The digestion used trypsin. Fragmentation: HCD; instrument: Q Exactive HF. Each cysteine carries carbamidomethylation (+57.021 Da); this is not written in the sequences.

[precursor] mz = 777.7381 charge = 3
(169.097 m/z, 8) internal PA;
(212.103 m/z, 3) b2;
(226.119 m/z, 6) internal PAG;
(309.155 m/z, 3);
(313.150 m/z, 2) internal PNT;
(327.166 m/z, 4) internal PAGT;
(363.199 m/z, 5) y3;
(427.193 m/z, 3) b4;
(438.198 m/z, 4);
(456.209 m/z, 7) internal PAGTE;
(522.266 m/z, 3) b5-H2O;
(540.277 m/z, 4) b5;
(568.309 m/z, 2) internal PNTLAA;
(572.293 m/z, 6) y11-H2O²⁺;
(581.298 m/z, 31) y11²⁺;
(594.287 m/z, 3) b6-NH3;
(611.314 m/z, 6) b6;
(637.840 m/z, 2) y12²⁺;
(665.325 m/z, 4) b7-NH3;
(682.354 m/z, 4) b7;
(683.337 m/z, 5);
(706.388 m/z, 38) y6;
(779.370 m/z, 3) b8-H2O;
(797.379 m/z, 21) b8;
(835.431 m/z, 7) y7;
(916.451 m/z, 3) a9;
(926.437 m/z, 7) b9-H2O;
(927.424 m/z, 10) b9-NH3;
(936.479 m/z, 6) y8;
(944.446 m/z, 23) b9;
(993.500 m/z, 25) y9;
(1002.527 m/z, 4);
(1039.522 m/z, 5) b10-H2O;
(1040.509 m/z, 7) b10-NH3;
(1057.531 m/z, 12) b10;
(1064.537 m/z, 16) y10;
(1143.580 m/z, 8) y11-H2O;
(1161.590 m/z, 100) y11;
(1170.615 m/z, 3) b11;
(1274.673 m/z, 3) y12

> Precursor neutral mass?
The expression (m/z − 1.00728) × 3 evaluates to 2330.192 Da.

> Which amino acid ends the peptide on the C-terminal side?
R, that is, arginine.

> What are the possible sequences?
NPNTLAADFIIPAGTEPFVSTR
Assignment confidence: high